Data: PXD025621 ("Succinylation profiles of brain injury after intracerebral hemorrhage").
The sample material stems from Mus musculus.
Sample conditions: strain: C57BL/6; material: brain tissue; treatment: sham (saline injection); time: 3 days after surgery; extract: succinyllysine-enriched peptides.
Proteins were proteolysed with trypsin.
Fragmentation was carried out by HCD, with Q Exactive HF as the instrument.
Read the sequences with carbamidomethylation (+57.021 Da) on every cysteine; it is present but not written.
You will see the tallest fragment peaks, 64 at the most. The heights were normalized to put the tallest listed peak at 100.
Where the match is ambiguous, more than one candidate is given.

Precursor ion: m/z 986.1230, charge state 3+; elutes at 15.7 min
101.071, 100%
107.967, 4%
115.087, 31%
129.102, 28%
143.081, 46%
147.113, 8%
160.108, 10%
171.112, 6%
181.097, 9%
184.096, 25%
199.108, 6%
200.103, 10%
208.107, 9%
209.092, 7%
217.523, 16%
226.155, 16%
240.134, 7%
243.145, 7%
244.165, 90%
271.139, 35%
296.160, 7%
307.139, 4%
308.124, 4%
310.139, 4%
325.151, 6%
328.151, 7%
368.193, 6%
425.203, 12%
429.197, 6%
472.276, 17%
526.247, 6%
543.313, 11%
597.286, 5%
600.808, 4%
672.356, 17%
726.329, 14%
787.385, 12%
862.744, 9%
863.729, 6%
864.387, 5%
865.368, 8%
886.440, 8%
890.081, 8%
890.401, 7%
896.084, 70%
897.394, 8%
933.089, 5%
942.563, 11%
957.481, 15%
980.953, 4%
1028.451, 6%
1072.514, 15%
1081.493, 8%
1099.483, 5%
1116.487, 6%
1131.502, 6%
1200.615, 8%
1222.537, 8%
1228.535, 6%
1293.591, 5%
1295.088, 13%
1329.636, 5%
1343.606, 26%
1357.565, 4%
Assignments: 101.071 -> Imm-Q | 115.087 -> a2+ | 129.102 -> y1-H2O+ | 143.081 -> b2+ | 147.113 -> y1+ | 171.112 -> int. AV | 181.097 -> int. PT-H2O | 199.108 -> int. PT | 200.103 -> int. AQ | 226.155 -> y2-H2O+ | 243.145 -> a3+ | 244.165 -> y2+ | 271.139 -> b3+ | 296.160 -> int. PPT | 310.139 -> int. PTE-H2O | 328.151 -> int. PTE | 368.193 -> b4+ | 425.203 -> int. PPTE | 429.197 -> int. EAK[Succinyl] | 472.276 -> y3+ | 526.247 -> int. EAK[Succinyl]P | 543.313 -> y4+ | 597.286 -> int. PPTETA | 600.808 -> y10++ | 672.356 -> y5+ | 787.385 -> y6+ | 886.440 -> y7+ | 957.481 -> y8+ | 980.953 -> y17++ | 1072.514 -> y9+ | 1131.502 -> y20++ | 1200.615 -> y10+ | 1295.088 -> y23++ | 1329.636 -> y11+ | 1343.606 -> y24++
Peptide: AAQPPTETAESSQAEEEKDAVDEAK[Succinyl]PK (99%)
Modifications: succinylation on K25
Monoisotopic mass: 2955.3469 Da
Precursor mass error: +0.1 ppm
Backbone bonds with an ion: 16 of 26
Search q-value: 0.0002
Residues the ladder does not order: P5-E7, T8-E10, S11-E16